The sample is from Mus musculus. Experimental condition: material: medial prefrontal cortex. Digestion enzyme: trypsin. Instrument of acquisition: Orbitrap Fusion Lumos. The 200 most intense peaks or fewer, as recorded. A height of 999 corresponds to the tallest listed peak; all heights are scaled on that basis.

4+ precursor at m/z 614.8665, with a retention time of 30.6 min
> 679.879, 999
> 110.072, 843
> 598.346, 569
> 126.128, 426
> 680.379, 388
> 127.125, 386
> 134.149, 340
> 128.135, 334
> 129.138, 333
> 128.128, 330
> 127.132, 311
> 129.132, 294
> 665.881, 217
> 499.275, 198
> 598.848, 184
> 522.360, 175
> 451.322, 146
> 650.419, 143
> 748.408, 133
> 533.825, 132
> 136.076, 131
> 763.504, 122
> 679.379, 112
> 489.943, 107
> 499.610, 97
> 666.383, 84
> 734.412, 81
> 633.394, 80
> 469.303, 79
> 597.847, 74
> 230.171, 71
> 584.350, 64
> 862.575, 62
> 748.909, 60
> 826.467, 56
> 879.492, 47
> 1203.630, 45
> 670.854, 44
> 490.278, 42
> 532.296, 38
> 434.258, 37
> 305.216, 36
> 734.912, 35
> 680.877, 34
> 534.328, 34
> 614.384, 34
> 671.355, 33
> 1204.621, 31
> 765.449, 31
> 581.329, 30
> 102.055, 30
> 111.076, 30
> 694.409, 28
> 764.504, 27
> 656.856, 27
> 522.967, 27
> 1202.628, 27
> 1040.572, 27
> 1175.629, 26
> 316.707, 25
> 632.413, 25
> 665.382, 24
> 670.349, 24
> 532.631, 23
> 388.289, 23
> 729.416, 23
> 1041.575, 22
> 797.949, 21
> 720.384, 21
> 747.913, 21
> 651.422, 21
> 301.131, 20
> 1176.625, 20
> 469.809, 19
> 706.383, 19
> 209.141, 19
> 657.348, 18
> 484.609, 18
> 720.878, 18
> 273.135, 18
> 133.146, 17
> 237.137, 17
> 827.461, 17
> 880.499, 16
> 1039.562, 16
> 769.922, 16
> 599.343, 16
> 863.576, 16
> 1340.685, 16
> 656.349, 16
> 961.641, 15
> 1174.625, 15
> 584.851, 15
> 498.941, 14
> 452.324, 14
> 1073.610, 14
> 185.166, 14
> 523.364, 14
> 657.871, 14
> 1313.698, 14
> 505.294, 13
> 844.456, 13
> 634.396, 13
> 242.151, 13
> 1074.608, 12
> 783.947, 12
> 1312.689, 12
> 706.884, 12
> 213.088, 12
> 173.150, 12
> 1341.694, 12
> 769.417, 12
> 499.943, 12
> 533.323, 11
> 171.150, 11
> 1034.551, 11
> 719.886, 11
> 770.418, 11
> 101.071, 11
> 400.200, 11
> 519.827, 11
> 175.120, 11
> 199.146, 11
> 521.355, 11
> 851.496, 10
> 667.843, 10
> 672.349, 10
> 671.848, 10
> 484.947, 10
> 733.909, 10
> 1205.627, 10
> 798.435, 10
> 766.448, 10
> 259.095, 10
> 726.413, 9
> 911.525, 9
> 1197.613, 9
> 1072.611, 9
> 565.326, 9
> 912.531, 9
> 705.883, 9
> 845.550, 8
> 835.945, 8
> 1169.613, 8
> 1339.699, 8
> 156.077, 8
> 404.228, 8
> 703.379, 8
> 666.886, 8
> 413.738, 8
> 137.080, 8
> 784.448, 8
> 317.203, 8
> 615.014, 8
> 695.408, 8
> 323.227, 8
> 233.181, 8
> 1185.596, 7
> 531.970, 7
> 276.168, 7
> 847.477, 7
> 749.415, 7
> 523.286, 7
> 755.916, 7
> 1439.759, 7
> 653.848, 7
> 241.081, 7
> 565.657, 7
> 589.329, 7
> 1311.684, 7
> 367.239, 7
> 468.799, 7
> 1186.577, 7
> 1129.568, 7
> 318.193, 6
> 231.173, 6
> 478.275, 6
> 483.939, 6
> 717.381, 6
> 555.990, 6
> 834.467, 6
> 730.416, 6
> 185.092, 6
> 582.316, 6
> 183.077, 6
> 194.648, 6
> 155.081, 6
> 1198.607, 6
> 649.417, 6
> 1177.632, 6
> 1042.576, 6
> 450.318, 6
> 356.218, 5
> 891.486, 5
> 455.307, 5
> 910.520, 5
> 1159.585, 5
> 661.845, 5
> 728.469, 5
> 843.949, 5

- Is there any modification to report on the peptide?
  Yes, report a TMTpro tag on the N-terminus, a TMTpro tag on K3 and a TMTpro tag on K13.

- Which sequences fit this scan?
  {"(tmtpro)-EAK(tmtpro)EEYHVVIQAK(tmtpro)": "confident"}

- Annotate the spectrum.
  [(451.322, "y1"), (522.360, "y2"), (650.419, "y3"), (763.504, "y4"), (862.575, "y5"), (961.641, "y6"), (434.258, "b1"), (505.294, "b2"), (469.303, "b3²⁺"), (533.825, "b4²⁺"), (598.346, "b5²⁺"), (679.879, "b6²⁺"), (748.408, "b7²⁺"), (499.275, "b7³⁺"), (797.949, "b8²⁺"), (532.296, "b8³⁺"), (847.477, "b9²⁺"), (565.326, "b9³⁺"), (633.394, "y3-NH3"), (317.203, "y3-NH3²⁺"), (845.550, "y5-NH3"), (171.150, "internal VV-CO"), (199.146, "internal VV"), (209.141, "internal HV-CO"), (237.137, "internal HV"), (241.081, "internal EE-H2O"), (242.151, "internal IQ"), (259.095, "internal EE"), (273.135, "internal YH-CO"), (301.131, "internal YH"), (400.200, "internal YHV"), (101.071, "immonium Q"), (102.055, "immonium E"), (110.072, "immonium H"), (136.076, "immonium Y"), (305.216, "tag ion"), (126.128, "tag reporter"), (127.125, "tag reporter"), (127.132, "tag reporter"), (128.128, "tag reporter"), (128.135, "tag reporter"), (129.132, "tag reporter"), (129.138, "tag reporter"), (133.146, "tag reporter"), (134.149, "tag reporter"), (111.076, "immonium H+i"), (137.080, "immonium Y+i"), (452.324, "y1+i"), (469.809, "b3²⁺+i"), (499.610, "b7³⁺+i"), (499.943, "b7³⁺+2i"), (523.364, "y2+i"), (532.631, "b8³⁺+i"), (534.328, "b4²⁺+i"), (565.657, "b9³⁺+i"), (598.848, "b5²⁺+i"), (634.396, "y3-NH3+i"), (651.422, "y3+i"), (680.379, "b6²⁺+i"), (680.877, "b6²⁺+2i"), (748.909, "b7²⁺+i"), (749.415, "b7²⁺+2i"), (764.504, "y4+i"), (863.576, "y5+i")]
Probable second peptide in the scan: (tmtpro)-EFIANHPDYK(tmtpro) [z=3] - b2 581.329, y2 614.384, b3 694.409, y3 729.416, b4 765.449, y4 826.467, b5 879.492